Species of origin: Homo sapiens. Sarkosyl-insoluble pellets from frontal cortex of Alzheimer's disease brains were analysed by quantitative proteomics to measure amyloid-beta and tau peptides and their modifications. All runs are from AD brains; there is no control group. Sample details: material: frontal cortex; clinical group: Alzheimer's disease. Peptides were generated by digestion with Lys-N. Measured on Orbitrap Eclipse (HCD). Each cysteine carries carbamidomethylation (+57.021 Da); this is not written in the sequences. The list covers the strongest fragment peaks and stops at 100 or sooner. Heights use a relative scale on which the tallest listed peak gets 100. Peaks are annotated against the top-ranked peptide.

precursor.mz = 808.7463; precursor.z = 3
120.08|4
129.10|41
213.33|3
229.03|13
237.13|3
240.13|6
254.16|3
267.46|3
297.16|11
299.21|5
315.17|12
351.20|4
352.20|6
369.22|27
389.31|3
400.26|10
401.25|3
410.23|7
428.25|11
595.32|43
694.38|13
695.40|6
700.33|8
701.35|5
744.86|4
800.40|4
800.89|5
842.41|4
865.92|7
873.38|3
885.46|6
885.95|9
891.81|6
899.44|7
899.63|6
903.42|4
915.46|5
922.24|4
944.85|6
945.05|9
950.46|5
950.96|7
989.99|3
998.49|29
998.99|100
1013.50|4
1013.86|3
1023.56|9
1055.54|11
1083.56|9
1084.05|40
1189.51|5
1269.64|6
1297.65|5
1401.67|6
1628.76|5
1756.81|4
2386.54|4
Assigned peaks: 369.22 y3 +PRP | 595.32 y5 +PE | 694.38 y6 +V | 1023.56 y9 +SEL | 885.46 y16(2+) | 998.49 y18(2+) +PE | 1083.56 y20(2+) +GL | 1401.67 b13 | 701.35 b13(2+) | 744.86 b14(2+) +S | 865.92 b16(2+) +EL | 915.46 b17(2+) +V | 254.16 y2-H2O | 352.20 y3-NH3 | 989.99 y18-NH3(2+) | 299.21 int KGL | 700.33 int PETRTD
Sequences that fit:
- (+43.01)-SKGLPETRTDAAMSELVPEPRP (prob. 0.35)